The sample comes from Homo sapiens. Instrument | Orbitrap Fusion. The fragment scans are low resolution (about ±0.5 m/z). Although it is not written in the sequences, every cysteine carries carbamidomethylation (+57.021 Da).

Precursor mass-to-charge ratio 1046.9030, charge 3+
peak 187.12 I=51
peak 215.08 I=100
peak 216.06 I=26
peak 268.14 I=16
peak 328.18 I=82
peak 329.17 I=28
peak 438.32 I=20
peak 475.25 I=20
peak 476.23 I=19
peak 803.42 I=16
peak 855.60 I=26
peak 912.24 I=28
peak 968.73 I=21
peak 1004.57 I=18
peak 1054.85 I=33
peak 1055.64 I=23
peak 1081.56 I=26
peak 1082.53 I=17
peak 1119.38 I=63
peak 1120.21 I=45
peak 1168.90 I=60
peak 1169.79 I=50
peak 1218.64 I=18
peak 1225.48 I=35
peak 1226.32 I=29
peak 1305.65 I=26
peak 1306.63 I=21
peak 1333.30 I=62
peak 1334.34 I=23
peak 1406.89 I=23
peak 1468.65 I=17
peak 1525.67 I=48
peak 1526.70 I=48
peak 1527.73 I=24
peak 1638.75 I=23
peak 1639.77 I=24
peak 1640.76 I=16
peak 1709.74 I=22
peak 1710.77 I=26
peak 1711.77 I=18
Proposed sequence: DVLFSQLVETALLALGYSHSSAAQAQGIIK[Label:13C(6)15N(2)] (secure, 99%)
PTMs: a heavy SILAC label on K30; Formula: C135[13C]6H228N34[15N]2O44; Theoretical neutral mass: 3137.6852 Da; Precursor error: +0.6 ppm; Explained intensity: 69%; Source protein: DNA-binding protein SATB2 (SATB2, Q9UPW6); Residues: 90-119; Taxon: Homo sapiens; Measured neutral mass: 3137.687 Da; Stretches of unproven order: D1-V2, S5-Q6, T10-A11, S20-Q26, G27-I28, I29-K30
Assigned peaks:
peak 187.12 I=51 = a2
peak 215.08 I=100 = b2
peak 216.06 I=26 = unassigned
peak 268.14 I=16 = y2
peak 328.18 I=82 = b3
peak 329.17 I=28 = unassigned
peak 438.32 I=20 = y4
peak 475.25 I=20 = b4
peak 476.23 I=19 = unassigned
peak 803.42 I=16 = b7
peak 855.60 I=26 = y17++
peak 912.24 I=28 = y18++
peak 968.73 I=21 = y19++
peak 1004.57 I=18 = unassigned
peak 1054.85 I=33 = y21++
peak 1055.64 I=23 = unassigned
peak 1081.56 I=26 = y11
peak 1082.53 I=17 = y11 iso1
peak 1119.38 I=63 = y22++
peak 1120.21 I=45 = unassigned
peak 1168.90 I=60 = y23++
peak 1169.79 I=50 = unassigned
peak 1218.64 I=18 = y12
peak 1225.48 I=35 = y24++
peak 1226.32 I=29 = unassigned
peak 1305.65 I=26 = y13
peak 1306.63 I=21 = y13 iso1
peak 1333.30 I=62 = unassigned
peak 1334.34 I=23 = unassigned
peak 1406.89 I=23 = unassigned
peak 1468.65 I=17 = y14
peak 1525.67 I=48 = y15
peak 1526.70 I=48 = y15 iso1
peak 1527.73 I=24 = unassigned
peak 1638.75 I=23 = y16
peak 1639.77 I=24 = y16 iso1
peak 1640.76 I=16 = unassigned
peak 1709.74 I=22 = y17
peak 1710.77 I=26 = y17 iso1
peak 1711.77 I=18 = unassigned